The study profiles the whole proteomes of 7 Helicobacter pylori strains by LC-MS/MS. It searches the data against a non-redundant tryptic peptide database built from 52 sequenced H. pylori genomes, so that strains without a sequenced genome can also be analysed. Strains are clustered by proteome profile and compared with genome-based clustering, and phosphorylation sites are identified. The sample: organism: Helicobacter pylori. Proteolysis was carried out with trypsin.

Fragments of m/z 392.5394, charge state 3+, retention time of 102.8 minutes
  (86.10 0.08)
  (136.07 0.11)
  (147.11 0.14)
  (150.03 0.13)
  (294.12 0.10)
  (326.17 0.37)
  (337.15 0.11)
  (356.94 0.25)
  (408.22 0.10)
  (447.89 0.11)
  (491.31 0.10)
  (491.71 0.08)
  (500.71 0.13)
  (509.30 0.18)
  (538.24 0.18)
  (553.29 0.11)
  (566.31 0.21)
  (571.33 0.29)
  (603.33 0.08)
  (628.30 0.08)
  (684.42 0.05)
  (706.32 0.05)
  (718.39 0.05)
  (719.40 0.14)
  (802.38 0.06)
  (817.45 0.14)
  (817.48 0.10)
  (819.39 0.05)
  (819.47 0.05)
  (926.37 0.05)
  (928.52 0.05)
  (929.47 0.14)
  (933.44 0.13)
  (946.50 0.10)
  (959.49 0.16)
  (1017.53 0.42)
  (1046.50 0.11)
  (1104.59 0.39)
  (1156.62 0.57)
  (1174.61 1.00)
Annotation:
  136.07 Y immonium
  147.11 y1
  718.39 y5
  817.45 y6
  929.47 y7-NH3
  946.50 y7
  1017.53 y8
Top candidate: ASAEVYH[Carbamidomethyl]TLK
ID confidence: 0.65